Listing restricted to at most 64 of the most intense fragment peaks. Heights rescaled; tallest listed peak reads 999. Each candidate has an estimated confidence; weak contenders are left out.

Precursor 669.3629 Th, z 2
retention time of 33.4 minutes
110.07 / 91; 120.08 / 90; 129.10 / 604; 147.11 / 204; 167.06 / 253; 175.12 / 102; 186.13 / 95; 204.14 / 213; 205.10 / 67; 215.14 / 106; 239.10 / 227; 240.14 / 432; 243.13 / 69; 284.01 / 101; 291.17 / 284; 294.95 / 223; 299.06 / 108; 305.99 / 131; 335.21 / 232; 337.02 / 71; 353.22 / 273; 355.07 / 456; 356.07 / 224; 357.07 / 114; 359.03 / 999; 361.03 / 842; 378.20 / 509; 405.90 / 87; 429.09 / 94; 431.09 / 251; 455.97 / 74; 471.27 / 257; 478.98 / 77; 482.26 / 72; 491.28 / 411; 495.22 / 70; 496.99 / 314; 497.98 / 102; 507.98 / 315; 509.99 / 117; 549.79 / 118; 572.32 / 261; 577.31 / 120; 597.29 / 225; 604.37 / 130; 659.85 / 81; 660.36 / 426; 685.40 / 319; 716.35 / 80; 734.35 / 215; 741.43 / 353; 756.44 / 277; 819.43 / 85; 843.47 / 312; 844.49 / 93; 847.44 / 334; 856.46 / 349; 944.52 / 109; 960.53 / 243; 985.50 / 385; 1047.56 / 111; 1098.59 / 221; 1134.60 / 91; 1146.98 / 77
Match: [Gln->pyro-Glu]-QKIEDHLLSSGK
How sure: near certain, 99%
Other possibilities: n/a
Molecular formula: C58H96N16O20
Protein's organism: Homo sapiens
Observed mass: 1336.711 Da
Annotated peaks: [(129.10, "y1-H2O"), (378.20, "y4"), (240.14, "b2"), (660.36, "precursor-H2O++"), (491.28, "y5"), (985.50, "y9"), (741.43, "y7"), (856.46, "y8"), (847.44, "b7"), (291.17, "y3"), (353.22, "b3"), (960.53, "b8"), (335.21, "b3-H2O"), (597.29, "b5"), (1098.59, "y10"), (734.35, "b6"), (204.14, "y2"), (147.11, "y1"), (604.37, "y6"), (549.79, "y10++"), (1047.56, "b9"), (215.14, "int. IE-CO"), (186.13, "y2-H2O"), (110.07, "imm. H"), (1134.60, "b10"), (716.35, "b6-H2O"), (482.26, "b4"), (243.13, "int. IE")]

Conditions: Sample source (organism): Homo sapiens. Cleavage enzyme: trypsin. Frag. method: HCD.